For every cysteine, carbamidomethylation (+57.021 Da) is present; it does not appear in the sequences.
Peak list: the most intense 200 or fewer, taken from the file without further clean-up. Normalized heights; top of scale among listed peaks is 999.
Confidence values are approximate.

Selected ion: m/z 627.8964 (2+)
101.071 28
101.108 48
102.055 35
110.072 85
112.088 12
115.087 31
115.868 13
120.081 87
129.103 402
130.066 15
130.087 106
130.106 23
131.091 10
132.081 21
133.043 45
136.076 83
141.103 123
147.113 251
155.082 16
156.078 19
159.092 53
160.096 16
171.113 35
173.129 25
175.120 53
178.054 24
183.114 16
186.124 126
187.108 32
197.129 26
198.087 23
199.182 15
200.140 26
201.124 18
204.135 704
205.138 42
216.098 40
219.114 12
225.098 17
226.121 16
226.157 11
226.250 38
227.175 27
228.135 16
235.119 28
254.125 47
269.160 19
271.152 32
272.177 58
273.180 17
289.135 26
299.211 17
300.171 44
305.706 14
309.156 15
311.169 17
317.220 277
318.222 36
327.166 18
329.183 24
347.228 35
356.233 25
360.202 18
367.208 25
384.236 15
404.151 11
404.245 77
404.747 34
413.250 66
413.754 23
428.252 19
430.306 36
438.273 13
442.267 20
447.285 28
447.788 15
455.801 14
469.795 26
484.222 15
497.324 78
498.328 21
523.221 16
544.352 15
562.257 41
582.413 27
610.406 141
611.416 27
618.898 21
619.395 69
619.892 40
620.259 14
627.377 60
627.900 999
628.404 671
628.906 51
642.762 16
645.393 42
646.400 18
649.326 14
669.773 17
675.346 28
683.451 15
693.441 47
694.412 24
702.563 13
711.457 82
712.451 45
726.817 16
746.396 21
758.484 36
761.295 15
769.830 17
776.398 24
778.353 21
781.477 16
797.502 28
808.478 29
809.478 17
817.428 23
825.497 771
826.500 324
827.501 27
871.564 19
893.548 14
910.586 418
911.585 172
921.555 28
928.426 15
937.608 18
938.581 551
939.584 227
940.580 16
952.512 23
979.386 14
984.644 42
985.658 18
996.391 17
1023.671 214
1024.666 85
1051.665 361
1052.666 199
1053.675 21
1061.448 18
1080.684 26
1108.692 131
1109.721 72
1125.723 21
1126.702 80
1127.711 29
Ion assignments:
147.11: y1 +K
204.14: y2 +G
317.22: y3 +L
430.31: y4 +I
544.35: y5 +N
645.39: y6 +T
758.48: y7 +I
871.56: y8 +I
984.64: y9 +L
271.15: b2 +NR
384.24: b3 +L
497.32: b4 +I
610.41: b5 +I
305.71: b5^2
711.46: b6 +T
356.23: b6^2
825.50: b7 +N
413.25: b7^2
938.58: b8 +I
469.80: b8^2
1051.67: b9 +L
1108.69: b10 +G
129.10: y1-18
130.09: y1-17
186.12: y2-18
187.11: y2-17
299.21: y3-18
254.13: b2-17
367.21: b3-17
693.44: b6-18
347.23: b6-18^2
808.48: b7-17
404.25: b7-18^2
921.56: b8-17
582.41: a5
797.50: a7
910.59: a8
1023.67: a9
618.90: prec-18^2
627.90: prec^2
171.11: int. LG
198.09: int. TN-18
199.18: int. LI-28
200.14: int. NI-28
216.10: int. TN
227.18: int. LI
228.14: int. NI
329.18: int. ITN
442.27: int. IITN
101.11: imm K
112.09: imm R-17
130.11: y1-18 M+1
131.09: y1-17 M+1
205.14: y2 M+1
318.22: y3 M+1
404.75: b7-18^2 M+1
413.75: b7^2 M+1
498.33: b4 M+1
628.40: prec^2 M+1
628.91: prec^2 M+2
646.40: y6 M+1
809.48: b7-17 M+1
826.50: b7 M+1
827.50: b7 M+2
911.59: a8 M+1
939.58: b8 M+1
940.58: b8 M+2
1024.67: a9 M+1
1052.67: b9 M+1
1053.68: b9 M+2
Possible identities:
1) NRLIITNILGK (confident)
Elemental formula: C56H103N17O15
Calculated monoisotopic mass: 1253.7820 Da
Explained intensity: 79%
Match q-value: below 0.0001

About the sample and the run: Cleaved with trypsin. Acquisition instrument: Orbitrap Exploris 480.